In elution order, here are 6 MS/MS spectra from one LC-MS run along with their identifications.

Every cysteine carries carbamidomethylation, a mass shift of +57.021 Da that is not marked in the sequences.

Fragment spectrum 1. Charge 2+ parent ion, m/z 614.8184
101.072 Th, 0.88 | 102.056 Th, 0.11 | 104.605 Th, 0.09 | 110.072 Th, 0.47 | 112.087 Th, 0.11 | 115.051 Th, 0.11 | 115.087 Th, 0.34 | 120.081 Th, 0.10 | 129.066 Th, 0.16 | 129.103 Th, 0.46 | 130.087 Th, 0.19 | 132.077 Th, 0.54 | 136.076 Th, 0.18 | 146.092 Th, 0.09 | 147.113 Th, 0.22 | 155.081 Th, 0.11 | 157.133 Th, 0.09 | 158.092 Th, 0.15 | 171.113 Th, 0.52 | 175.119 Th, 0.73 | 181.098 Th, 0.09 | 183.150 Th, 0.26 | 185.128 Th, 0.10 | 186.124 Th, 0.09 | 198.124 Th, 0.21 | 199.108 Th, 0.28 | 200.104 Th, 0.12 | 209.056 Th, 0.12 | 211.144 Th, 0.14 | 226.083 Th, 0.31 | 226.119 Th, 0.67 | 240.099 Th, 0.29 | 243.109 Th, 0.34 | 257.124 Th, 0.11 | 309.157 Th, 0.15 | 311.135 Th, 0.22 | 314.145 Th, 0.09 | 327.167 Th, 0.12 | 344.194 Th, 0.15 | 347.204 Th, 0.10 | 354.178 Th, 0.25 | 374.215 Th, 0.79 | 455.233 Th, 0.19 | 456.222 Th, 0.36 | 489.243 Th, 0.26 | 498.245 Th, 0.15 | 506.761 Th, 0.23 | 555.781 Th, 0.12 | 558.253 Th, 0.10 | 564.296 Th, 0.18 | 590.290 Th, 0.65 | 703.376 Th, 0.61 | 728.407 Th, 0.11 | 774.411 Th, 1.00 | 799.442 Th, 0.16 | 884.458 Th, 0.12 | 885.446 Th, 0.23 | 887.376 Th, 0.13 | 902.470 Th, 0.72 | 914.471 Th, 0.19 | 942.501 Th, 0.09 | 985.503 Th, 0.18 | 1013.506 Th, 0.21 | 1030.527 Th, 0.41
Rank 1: TPQQALTDAQR
Posterior probability: 99%
Calculated mass: 1227.6208 Da
Error: +1.2 ppm
Matched intensity: 59%
Cleavages seen: 9 of 10
Protein's organism: Bordetella bronchiseptica
Order not shown by the fragments: A9-Q10
Assignments: 774.41 [y7], 101.07 [Imm-Q], 374.22 [y3], 175.12 [y1], 902.47 [y8], 226.12 [internal-PQ], 590.29 [y5], 703.38 [y6], 171.11 [a2], 1030.53 [y9], 199.11 [b2], 489.24 [y4], 354.18 [internal-PQQ], 506.76 [y9-H2O++], 885.45 [y8-NH3], 1013.51 [y9-NH3], 198.12 [internal-PQ-CO], 564.30 [y10++], 158.09 [y1-NH3], 309.16 [b3-H2O], 200.10 [internal-QA], 327.17 [b3], 555.78 [y10-NH3++], 884.46 [y8-H2O], 257.12 [internal-QQ], 112.09 [Imm-R-NH3], 185.13 [internal-AL], 181.10 [b2-H2O], 157.13 [internal-AL-CO]

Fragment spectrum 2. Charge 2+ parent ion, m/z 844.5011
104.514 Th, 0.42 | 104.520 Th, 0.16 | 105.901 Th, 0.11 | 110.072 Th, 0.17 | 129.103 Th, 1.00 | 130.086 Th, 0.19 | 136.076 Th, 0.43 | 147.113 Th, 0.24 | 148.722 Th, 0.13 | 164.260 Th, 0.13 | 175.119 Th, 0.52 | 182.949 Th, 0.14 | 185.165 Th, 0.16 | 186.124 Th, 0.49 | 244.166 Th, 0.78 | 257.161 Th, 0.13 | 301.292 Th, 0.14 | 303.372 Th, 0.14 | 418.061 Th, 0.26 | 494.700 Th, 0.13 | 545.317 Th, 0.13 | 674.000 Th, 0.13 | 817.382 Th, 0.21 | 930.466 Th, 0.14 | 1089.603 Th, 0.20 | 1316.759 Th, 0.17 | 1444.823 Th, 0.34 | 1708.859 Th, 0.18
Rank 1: RLHLVDLNGAVAGKPK
Posterior probability: 90%
Calculated mass: 1686.9893 Da
Error: -1.0 ppm
Matched intensity: 46%
Cleavages seen: 4 of 15
Protein's organism: Bordetella bronchiseptica
Order not shown by the fragments: R1-A10, V11-G13
Assignments: 129.10 [y1-H2O], 244.17 [y2], 1444.82 [b14], 147.11 [y1], 1089.60 [b10], 130.09 [y1-NH3], 1316.76 [b13], 110.07 [Imm-H], 545.32 [b10++], 257.16 [internal-AGK]

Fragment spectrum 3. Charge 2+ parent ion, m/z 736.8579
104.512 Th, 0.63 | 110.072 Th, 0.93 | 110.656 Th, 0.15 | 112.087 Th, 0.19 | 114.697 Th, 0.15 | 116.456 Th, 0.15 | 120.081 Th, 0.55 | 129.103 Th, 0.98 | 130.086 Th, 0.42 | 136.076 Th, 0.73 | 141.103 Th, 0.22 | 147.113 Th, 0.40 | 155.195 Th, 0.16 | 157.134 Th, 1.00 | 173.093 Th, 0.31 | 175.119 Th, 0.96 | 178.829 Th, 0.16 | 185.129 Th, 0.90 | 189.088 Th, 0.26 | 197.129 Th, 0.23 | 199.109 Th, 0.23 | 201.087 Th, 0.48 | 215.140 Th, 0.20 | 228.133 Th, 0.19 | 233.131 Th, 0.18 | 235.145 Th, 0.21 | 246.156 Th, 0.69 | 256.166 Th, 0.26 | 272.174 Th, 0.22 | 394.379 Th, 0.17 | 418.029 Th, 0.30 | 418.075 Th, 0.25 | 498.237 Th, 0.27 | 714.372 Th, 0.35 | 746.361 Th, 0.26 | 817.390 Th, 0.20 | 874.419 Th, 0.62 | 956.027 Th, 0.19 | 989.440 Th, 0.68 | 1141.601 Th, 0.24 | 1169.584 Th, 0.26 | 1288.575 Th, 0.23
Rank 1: AIAEVDGATFHDAR
Posterior probability: 99%
Calculated mass: 1471.7056 Da
Error: -2.9 ppm
Matched intensity: 53%
Cleavages seen: 9 of 13
Protein's organism: Bordetella bronchiseptica
Order not shown by the fragments: A1-I2, E4-V5, T9-F10, H11-D12
Assignments: 157.13 [a2], 175.12 [y1], 110.07 [Imm-H], 185.13 [b2], 246.16 [y2], 989.44 [y9], 874.42 [y8], 120.08 [Imm-F], 201.09 [internal-AE], 173.09 [internal-AT], 498.24 [y4], 746.36 [y6], 256.17 [b3], 1288.58 [y12], 817.39 [y7], 112.09 [Imm-R-NH3]

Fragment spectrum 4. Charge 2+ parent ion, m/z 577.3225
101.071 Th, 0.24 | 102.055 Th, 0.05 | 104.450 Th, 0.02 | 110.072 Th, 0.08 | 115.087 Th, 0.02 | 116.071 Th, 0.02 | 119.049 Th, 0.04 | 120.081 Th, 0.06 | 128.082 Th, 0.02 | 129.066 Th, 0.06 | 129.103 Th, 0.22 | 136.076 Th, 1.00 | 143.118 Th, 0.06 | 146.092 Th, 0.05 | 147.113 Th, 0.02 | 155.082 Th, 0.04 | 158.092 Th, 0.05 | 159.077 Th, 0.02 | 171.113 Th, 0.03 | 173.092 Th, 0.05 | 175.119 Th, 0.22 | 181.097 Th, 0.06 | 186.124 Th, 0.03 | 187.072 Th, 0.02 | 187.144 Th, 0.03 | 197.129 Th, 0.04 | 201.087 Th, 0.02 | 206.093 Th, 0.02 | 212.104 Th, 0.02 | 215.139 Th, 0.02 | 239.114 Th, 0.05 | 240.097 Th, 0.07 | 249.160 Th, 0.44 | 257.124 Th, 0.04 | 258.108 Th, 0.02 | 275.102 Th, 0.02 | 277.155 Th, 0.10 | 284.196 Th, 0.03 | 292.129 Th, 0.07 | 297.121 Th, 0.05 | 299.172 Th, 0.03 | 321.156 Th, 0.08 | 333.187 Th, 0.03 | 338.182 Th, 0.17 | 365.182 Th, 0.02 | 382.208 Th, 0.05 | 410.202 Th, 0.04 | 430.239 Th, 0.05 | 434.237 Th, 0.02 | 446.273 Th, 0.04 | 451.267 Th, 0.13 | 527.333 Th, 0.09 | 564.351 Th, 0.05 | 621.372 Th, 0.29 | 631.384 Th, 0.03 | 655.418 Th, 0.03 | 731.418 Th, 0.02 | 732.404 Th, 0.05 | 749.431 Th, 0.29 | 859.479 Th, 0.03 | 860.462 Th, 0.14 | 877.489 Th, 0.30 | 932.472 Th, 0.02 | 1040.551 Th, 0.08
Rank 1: LYQQGLIYR
Posterior probability: 99%
Calculated mass: 1152.6291 Da
Error: +1.1 ppm
Matched intensity: 69%
Cleavages seen: 8 of 8
Protein's organism: Bordetella bronchiseptica
Order not shown by the fragments: none
Assignments: 136.08 [Imm-Y], 249.16 [a2], 877.49 [y7], 621.37 [y5], 749.43 [y6], 101.07 [Imm-Q], 175.12 [y1], 338.18 [y2], 860.46 [y7-NH3], 451.27 [y3], 277.16 [b2], 321.16 [y2-NH3], 1040.55 [y8], 292.13 [internal-YQ], 143.12 [internal-GL-CO], 732.40 [y6-NH3], 158.09 [y1-NH3], 564.35 [y4], 257.12 [internal-QQ], 299.17 [internal-QGL], 171.11 [internal-GL], 284.20 [internal-GLI], 434.24 [y3-NH3]

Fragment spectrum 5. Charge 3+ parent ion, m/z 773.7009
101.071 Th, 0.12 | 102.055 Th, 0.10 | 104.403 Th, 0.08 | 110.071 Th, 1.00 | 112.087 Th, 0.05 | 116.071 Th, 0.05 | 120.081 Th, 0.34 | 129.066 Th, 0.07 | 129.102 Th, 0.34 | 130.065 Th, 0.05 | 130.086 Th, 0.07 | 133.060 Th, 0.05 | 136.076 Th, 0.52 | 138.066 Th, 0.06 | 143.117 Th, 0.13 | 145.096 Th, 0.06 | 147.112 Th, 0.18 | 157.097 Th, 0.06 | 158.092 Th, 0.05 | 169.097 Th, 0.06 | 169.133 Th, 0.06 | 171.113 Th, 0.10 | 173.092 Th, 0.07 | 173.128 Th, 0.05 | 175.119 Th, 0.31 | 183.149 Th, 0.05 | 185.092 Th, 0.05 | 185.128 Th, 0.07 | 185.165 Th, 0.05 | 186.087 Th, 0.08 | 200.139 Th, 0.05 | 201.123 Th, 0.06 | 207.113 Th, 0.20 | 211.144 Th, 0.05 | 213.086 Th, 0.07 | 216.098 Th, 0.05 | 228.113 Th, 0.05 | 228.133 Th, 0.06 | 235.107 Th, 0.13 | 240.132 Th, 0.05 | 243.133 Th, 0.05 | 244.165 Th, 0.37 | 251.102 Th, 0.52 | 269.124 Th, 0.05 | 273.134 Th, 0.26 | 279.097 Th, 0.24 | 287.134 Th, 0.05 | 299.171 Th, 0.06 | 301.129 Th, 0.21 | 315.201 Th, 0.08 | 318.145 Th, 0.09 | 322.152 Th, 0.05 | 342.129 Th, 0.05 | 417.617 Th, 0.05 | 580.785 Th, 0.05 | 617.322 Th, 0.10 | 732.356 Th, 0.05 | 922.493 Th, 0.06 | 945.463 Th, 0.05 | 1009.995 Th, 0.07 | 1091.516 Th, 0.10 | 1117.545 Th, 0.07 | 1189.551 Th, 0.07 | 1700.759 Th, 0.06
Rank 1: HYSGERPLFDTANVDEEIAR
Posterior probability: 90%
Calculated mass: 2318.0927 Da
Error: -5.1 ppm
Matched intensity: 43%
Cleavages seen: 7 of 19
Protein's organism: Bordetella bronchiseptica
Order not shown by the fragments: S3-D10, T11-A12, N13-V14, E16-A19
Assignments: 110.07 [Imm-H], 136.08 [Imm-Y], 120.08 [Imm-F], 175.12 [y1], 273.13 [a2], 301.13 [b2], 1091.52 [y19++], 617.32 [y5], 102.06 [Imm-E], 1010.00 [y18++], 1117.55 [y10], 112.09 [Imm-R-NH3], 269.12 [internal-TAN-H2O], 158.09 [y1-NH3], 732.36 [y6], 945.46 [y8], 287.13 [internal-TAN]

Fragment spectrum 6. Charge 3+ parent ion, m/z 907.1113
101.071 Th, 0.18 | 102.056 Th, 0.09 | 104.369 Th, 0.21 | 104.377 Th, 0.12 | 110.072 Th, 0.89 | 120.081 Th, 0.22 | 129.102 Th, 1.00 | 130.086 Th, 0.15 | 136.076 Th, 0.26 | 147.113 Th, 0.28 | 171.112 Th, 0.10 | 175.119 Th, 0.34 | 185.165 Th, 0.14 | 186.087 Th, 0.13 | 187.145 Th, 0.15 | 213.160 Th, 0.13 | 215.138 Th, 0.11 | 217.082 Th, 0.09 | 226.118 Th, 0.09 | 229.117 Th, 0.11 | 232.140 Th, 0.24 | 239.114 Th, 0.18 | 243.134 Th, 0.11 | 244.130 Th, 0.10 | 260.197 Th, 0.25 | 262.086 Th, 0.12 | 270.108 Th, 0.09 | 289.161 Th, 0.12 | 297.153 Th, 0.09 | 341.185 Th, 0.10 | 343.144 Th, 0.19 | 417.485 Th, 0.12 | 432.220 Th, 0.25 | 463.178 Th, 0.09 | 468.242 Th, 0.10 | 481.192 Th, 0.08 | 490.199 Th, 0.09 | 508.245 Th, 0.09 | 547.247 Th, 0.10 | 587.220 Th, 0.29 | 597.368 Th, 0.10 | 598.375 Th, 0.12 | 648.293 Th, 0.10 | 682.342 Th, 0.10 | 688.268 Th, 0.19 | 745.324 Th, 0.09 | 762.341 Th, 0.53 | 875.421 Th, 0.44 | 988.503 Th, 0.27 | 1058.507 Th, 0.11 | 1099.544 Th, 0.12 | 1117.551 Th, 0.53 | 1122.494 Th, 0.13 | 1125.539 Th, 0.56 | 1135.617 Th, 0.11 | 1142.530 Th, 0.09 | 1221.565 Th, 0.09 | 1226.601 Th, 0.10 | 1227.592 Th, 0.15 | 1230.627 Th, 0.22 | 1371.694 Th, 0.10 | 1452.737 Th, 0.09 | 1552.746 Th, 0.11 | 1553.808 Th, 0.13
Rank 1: ANKPGDVVTSM[+15.9949]SGQTIEILNTDAEGR
Posterior probability: 90%
Calculated mass: 2718.3130 Da
Error: -0.4 ppm
Matched intensity: 33%
Cleavages seen: 12 of 25
Protein's organism: Bordetella bronchiseptica
Order not shown by the fragments: A1-N2, K3-V7, V8-T15, A23-E24
Assignments: 1117.55 [y10], 762.34 [y7], 875.42 [y8], 175.12 [y1], 988.50 [y9], 432.22 [y4], 232.14 [y2], 1230.63 [y11], 101.07 [Imm-Q], 186.09 [b2], 1099.54 [y10-H2O], 468.24 [internal-PGDVV], 682.34 [b7], 547.25 [y5], 648.29 [y6], 297.15 [b3-NH3], 226.12 [b5-NH3++], 270.11 [internal-PGD], 102.06 [Imm-E]

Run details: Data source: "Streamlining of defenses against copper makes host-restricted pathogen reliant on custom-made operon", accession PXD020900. Material from Bordetella bronchiseptica was analysed. Recorded for this sample: material: cells; medium: Stainer-Scholte medium. Digestion was done with trypsin. Spectrometer: Q Exactive.